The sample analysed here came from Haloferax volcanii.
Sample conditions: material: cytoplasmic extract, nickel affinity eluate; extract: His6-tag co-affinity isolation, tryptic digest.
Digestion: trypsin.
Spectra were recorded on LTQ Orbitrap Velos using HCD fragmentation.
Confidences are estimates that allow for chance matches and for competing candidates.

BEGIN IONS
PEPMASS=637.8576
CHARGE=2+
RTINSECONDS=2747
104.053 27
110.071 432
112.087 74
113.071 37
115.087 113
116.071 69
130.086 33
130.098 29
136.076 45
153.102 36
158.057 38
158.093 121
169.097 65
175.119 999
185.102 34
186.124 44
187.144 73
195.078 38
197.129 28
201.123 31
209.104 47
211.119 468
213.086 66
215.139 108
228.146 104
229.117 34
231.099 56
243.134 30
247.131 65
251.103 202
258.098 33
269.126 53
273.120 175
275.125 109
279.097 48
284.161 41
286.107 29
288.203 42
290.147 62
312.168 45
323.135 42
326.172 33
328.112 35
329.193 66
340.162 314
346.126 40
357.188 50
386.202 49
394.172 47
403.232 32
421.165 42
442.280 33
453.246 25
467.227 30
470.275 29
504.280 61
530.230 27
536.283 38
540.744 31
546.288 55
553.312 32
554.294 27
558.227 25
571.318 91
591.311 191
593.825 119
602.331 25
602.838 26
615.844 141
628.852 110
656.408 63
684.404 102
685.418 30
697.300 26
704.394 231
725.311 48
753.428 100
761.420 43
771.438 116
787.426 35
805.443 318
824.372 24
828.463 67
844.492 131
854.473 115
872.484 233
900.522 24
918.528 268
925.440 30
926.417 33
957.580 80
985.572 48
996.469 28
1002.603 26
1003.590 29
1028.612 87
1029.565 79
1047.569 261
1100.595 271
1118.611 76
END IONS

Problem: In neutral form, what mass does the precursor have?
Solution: 1273.701 Da, from (m/z − 1.00728) × 2.

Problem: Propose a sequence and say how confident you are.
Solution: ARELTLSTIDR (99%)

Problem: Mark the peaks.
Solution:
- 175.119: y1
- 290.147: y2
- 403.232: y3
- 504.280: y4
- 591.311: y5
- 704.394: y6
- 805.443: y7
- 918.528: y8
- 1047.569: y9
- 228.146: b2
- 357.188: b3
- 470.275: b4
- 571.318: b5
- 684.404: b6
- 771.438: b7
- 872.484: b8
- 985.572: b9
- 1100.595: b10
- 158.093: y1-NH3
- 273.120: y2-NH3
- 386.202: y3-NH3
- 787.426: y7-H2O
- 900.522: y8-H2O
- 1029.565: y9-H2O
- 593.825: y10-NH3 2+
- 211.119: b2-NH3
- 340.162: b3-NH3
- 453.246: b4-NH3
- 553.312: b5-H2O
- 554.294: b5-NH3
- 753.428: b7-H2O
- 854.473: b8-H2O
- 329.193: a3
- 442.280: a4
- 656.408: a6
- 844.492: a8
- 957.580: a9
- 628.852: precursor-H2O 2+
- 187.144: internal LT-CO
- 197.129: internal LT-H2O
- 201.123: internal LS
- 215.139: internal LT
- 229.117: internal ID
- 243.134: internal EL
- 112.087: imm. R-NH3

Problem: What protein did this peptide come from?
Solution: Translation initiation factor eIF-2B (FQA18_04565, A0A6C0UW22), residues 84 to 94; number of other genes with the same peptide: 1.

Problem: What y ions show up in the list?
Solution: y1, y2, y3, y4, y5, y6, y7, y8 and y9.

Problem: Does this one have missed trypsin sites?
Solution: No cut occurred after R2, so the count is 1.

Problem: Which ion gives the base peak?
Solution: It is y1 at m/z 175.119: the last residue (R), charge 1+.